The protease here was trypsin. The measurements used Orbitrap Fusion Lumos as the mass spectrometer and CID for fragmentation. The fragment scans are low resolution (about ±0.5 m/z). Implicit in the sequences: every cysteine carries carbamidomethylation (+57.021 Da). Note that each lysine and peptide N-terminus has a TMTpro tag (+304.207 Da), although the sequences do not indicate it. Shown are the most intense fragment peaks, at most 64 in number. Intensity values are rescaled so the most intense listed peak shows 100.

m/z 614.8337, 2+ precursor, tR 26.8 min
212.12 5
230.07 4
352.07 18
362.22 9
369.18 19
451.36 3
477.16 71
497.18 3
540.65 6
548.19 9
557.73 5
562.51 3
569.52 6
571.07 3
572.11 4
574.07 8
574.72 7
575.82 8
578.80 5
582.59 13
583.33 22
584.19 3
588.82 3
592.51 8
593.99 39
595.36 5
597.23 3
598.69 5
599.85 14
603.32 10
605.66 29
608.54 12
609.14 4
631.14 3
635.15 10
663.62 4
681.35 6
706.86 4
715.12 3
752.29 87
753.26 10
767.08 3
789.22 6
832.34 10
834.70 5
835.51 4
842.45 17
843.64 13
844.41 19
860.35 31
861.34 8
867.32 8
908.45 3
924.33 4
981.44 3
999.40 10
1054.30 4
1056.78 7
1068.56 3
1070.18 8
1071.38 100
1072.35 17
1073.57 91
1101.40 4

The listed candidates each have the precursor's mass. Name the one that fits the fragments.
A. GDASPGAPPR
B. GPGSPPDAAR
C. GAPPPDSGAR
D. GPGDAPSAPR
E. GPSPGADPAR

GDASPGAPPR, listed as A.

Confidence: 0.99
Assignments: {"y8": 752.29, "b2": 477.16, "b7": 860.35, "p-H2O++": 605.66, "y3": 369.18, "y3-NH3": 352.07, "b7-H2O": 842.45, "b4": 635.15, "y8 isotope": 753.26, "a7": 832.34, "b3": 548.19, "b1": 362.22, "b7 isotope": 861.34, "y9": 867.32, "y7": 681.35, "b6": 789.22, "y5": 497.18}